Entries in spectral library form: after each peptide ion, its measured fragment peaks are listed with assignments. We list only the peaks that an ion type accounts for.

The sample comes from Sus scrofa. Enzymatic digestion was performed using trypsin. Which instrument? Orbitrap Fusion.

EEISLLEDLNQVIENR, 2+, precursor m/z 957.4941
[
- peak 173.128 / 3 [int. IS-CO]
- peak 175.118 / 5 [y1]
- peak 183.112 / 3 [int. IS-H2O]
- peak 201.123 / 5 [int. IS]
- peak 231.098 / 5 [a2]
- peak 241.082 / 8 [b2-H2O]
- peak 243.134 / 4 [int. EI]
- peak 259.092 / 29 [b2]
- peak 289.162 / 16 [y2]
- peak 296.197 / 5 [int. ISL-H2O]
- peak 314.209 / 4 [int. ISL]
- peak 354.166 / 7 [b3-H2O]
- peak 358.162 / 3 [int. LED]
- peak 372.177 / 12 [b3]
- peak 418.205 / 36 [y3]
- peak 441.199 / 29 [b4-H2O]
- peak 443.251 / 6 [int. EISL]
- peak 459.210 / 12 [b4]
- peak 471.243 / 3 [int. LLED]
- peak 531.290 / 35 [y4]
- peak 544.299 / 6 [a5]
- peak 554.283 / 21 [b5-H2O]
- peak 572.294 / 14 [b5]
- peak 630.358 / 18 [y5]
- peak 667.367 / 7 [b6-H2O]
- peak 685.378 / 5 [b6]
- peak 741.391 / 3 [y6-NH3]
- peak 758.418 / 14 [y6]
- peak 796.409 / 3 [b7-H2O]
- peak 814.421 / 4 [b7]
- peak 872.460 / 39 [y7]
- peak 911.434 / 3 [b8-H2O]
- peak 929.449 / 7 [b8]
- peak 968.511 / 3 [y8-NH3]
- peak 985.544 / 27 [y8]
- peak 1083.550 / 4 [y9-NH3]
- peak 1100.572 / 57 [y9]
- peak 1211.602 / 8 [y10-H2O]
- peak 1212.588 / 9 [y10-NH3]
- peak 1229.614 / 100 [y10]
- peak 1284.637 / 3 [b11]
- peak 1325.673 / 6 [y11-NH3]
- peak 1342.697 / 74 [y11]
- peak 1455.782 / 16 [y12]
- peak 1524.797 / 3 [y13-H2O]
- peak 1542.814 / 29 [y13]
]
Confidence: 0.99

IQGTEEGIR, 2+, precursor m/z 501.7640
[
- peak 101.071 / 3 [Q immonium]
- peak 131.081 / 4 [int. GT-CO]
- peak 159.077 / 7 [int. GT]
- peak 175.119 / 5 [y1]
- peak 186.088 / 2 [int. QG]
- peak 225.124 / 13 [b2-NH3]
- peak 242.150 / 21 [b2]
- peak 299.173 / 2 [b3]
- peak 343.679 / 1 [y6-H2O++]
- peak 345.226 / 12 [y3]
- peak 436.219 / 26 [y8-H2O++]
- peak 445.224 / 7 [y8++]
- peak 474.269 / 9 [y4]
- peak 493.254 / 2 [prec-NH3++]
- peak 603.312 / 7 [y5]
- peak 704.361 / 6 [y6]
- peak 743.371 / 4 [y7-H2O]
- peak 761.382 / 100 [y7]
- peak 871.429 / 2 [y8-H2O]
- peak 872.415 / 13 [y8-NH3]
- peak 889.441 / 11 [y8]
]
Confidence: 0.99

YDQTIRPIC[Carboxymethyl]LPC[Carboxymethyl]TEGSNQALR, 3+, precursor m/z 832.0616
[
- peak 175.119 / 10 [y1]
- peak 230.113 / 11 [int. QT]
- peak 231.079 / 9 [int. PC[Carboxymethyl]-CO]
- peak 259.075 / 16 [int. PC[Carboxymethyl]]
- peak 279.099 / 7 [b2]
- peak 359.238 / 7 [y3]
- peak 360.125 / 8 [int. PC[Carboxymethyl]T]
- peak 407.155 / 5 [b3]
- peak 479.240 / 7 [y9-H2O++]
- peak 487.300 / 5 [y4]
- peak 489.163 / 5 [int. PC[Carboxymethyl]TE]
- peak 574.775 / 15 [b9++]
- peak 601.342 / 9 [y5]
- peak 608.279 / 13 [y11-H2O++]
- peak 608.781 / 14 [y11-H2O++ isotope]
- peak 617.283 / 73 [y11++]
- peak 631.319 / 11 [b10++]
- peak 673.826 / 7 [y12++]
- peak 679.840 / 5 [b11++]
- peak 688.374 / 14 [y6]
- peak 745.397 / 78 [y7]
- peak 777.391 / 22 [b6]
- peak 874.440 / 45 [b7]
- peak 894.908 / 5 [b15-H2O++]
- peak 937.453 / 16 [y16++]
- peak 975.488 / 52 [y9]
- peak 987.525 / 16 [b8]
- peak 993.999 / 7 [y17++]
- peak 1044.518 / 14 [y18++]
- peak 1100.027 / 6 [y19-NH3++]
- peak 1108.544 / 11 [y19++]
- peak 1118.497 / 5 [y10-H2O]
- peak 1136.505 / 36 [y10]
- peak 1148.543 / 47 [b9]
- peak 1166.061 / 7 [y20++]
- peak 1216.539 / 8 [y11-NH3]
- peak 1233.569 / 100 [y11]
- peak 1244.615 / 4 [b10-NH3]
- peak 1261.626 / 100 [b10]
]
Confidence: 0.99

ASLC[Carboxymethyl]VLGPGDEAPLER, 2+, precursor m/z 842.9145
[
- peak 175.119 / 6 [y1]
- peak 233.095 / 2 [int. C[Carboxymethyl]V-CO]
- peak 254.150 / 8 [b3-H2O]
- peak 261.090 / 3 [int. C[Carboxymethyl]V]
- peak 362.137 / 3 [int. SLC[Carboxymethyl]]
- peak 374.176 / 4 [int. LC[Carboxymethyl]V]
- peak 405.180 / 3 [a4]
- peak 431.194 / 2 [int. C[Carboxymethyl]VLG]
- peak 433.176 / 8 [b4]
- peak 461.210 / 3 [int. SLC[Carboxymethyl]V]
- peak 492.247 / 5 [y9++]
- peak 504.248 / 5 [a5]
- peak 514.232 / 7 [b5-H2O]
- peak 514.302 / 8 [y4]
- peak 532.245 / 8 [b5]
- peak 585.338 / 6 [y5]
- peak 626.836 / 2 [y12++]
- peak 627.325 / 4 [b6-H2O]
- peak 645.329 / 2 [b6]
- peak 684.339 / 3 [b7-H2O]
- peak 702.351 / 2 [b7]
- peak 714.384 / 9 [y6]
- peak 829.414 / 2 [y7]
- peak 886.434 / 4 [y8]
- peak 983.481 / 57 [y9]
- peak 1022.496 / 3 [y10-H2O]
- peak 1040.502 / 100 [y10]
- peak 1153.586 / 46 [y11]
- peak 1252.653 / 7 [y12]
- peak 1413.681 / 3 [y13]
]
Confidence: 0.99